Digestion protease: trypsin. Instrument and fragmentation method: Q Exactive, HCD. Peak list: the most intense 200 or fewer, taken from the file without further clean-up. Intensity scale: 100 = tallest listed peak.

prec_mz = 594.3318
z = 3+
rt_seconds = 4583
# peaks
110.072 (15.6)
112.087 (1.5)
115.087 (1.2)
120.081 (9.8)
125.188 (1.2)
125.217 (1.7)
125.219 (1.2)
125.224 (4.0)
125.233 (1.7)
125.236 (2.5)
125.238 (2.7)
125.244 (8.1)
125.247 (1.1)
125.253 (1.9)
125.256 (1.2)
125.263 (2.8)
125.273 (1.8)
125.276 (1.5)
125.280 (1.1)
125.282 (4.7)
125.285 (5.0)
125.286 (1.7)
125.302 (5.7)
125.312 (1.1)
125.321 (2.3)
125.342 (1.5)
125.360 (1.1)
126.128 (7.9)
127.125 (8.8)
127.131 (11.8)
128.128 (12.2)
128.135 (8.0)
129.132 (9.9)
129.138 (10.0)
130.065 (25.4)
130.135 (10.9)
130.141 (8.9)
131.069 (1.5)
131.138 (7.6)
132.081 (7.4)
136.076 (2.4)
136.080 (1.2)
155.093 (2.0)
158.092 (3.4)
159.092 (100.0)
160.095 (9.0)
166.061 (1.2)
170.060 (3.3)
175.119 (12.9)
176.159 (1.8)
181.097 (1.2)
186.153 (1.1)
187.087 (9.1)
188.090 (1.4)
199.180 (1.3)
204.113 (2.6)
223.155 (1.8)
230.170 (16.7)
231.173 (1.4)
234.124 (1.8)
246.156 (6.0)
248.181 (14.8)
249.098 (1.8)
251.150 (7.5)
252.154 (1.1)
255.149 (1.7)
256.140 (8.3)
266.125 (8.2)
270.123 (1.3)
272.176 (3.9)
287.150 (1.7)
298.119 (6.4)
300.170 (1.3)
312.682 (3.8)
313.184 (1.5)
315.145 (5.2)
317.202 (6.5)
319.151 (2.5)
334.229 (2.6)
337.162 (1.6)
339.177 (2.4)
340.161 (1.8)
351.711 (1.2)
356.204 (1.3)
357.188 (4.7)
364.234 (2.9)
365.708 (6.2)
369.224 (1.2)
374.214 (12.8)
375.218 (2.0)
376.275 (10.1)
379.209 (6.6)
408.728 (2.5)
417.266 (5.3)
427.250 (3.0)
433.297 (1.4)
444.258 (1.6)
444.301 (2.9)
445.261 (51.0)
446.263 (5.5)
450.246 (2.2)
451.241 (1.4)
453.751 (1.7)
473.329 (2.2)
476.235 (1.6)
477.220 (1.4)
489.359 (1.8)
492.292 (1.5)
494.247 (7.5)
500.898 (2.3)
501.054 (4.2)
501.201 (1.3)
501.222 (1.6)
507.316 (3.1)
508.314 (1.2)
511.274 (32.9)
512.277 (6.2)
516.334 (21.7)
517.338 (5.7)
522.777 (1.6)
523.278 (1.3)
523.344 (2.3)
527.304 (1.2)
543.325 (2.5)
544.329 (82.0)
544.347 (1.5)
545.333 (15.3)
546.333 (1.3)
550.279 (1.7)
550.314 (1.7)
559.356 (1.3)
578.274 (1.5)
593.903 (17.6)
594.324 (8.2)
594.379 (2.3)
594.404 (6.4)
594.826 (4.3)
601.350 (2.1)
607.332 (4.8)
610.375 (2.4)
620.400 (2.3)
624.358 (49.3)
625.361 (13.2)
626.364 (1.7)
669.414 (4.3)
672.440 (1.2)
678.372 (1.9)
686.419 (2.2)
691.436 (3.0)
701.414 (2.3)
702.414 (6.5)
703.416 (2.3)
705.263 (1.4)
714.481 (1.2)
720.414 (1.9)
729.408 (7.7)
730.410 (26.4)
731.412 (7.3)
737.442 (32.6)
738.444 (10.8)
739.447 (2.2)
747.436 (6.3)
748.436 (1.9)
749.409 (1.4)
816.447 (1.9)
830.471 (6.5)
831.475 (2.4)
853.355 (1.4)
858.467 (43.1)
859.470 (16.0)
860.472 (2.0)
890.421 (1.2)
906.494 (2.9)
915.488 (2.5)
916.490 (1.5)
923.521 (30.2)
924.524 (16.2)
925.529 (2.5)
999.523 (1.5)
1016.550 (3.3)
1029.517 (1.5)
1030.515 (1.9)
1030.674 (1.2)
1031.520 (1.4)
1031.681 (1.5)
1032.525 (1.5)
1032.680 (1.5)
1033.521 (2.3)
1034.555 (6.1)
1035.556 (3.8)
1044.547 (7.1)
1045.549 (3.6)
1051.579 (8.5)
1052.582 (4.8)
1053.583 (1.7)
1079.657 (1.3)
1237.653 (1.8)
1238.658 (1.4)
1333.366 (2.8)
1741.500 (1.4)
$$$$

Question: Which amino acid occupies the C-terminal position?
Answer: Arginine, symbol R.

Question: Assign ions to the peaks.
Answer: y1 +R 175.119; y2 +A 246.156; y3 +Q 374.214; y4 +H 511.274; y4++ 256.140; y5 +L 624.358; y5++ 312.682; y6 +I 737.442; y6++ 369.224; y7 +W 923.521; y8 +Q 1051.579; y9 +W 1237.653; b1 +(+229.16)-S 317.202; b2 +Q 445.261; b3 +V 544.329; b4 +W 730.410; b5 +Q 858.467; b6 +W 1044.547; y1-NH3 158.092; y3-H2O 356.204; y3-NH3 357.188; y4-NH3 494.247; y5-NH3 607.332; y6-NH3 720.414; y7-NH3 906.494; y7-NH3++ 453.751; y8-NH3 1034.555; b2-H2O 427.250; b3-NH3 527.304; a2 417.266; a3 516.334; a4 702.414; a5 830.471; a6 1016.550; int LH-CO 223.155; int LH 251.150; int HQ 266.125; int WI-CO 272.176; int WQ-CO 287.150; int WI 300.170; int WQ 315.145; int HQA 337.162; int ILH 364.234; int LHQ 379.209; int LHQA 450.246; int ILHQ 492.292; int WQW 501.222; int WILH 550.314; immonium H 110.072; immonium R-NH3 112.087; immonium W 159.092; intact tag 230.170; reporter ion 126.128; reporter ion 127.125; reporter ion 127.131; reporter ion 128.128; reporter ion 128.135; reporter ion 129.132; reporter ion 129.138; reporter ion 130.135; reporter ion 130.141; reporter ion 131.138; immonium W isotope 160.095; intact tag isotope 231.173; int LH isotope 252.154; y5++ isotope 313.184; y3 isotope 375.218; b2 isotope 446.263; y4 isotope 512.277; a3 isotope 517.338; b3 isotope 545.333; b3 2nd isotope 546.333; y5 isotope 625.361; y5 2nd isotope 626.364; a4 isotope 703.416; b4 isotope 731.412; y6 isotope 738.444; y6 2nd isotope 739.447; a5 isotope 831.475; b5 isotope 859.470; b5 2nd isotope 860.472; y7 isotope 924.524; y7 2nd isotope 925.529; y8-NH3 isotope 1035.556; b6 isotope 1045.549; y8 isotope 1052.582; y8 2nd isotope 1053.583; y9 isotope 1238.658

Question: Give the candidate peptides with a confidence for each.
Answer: (+229.16)-SQVWQWILHQAR (0.99)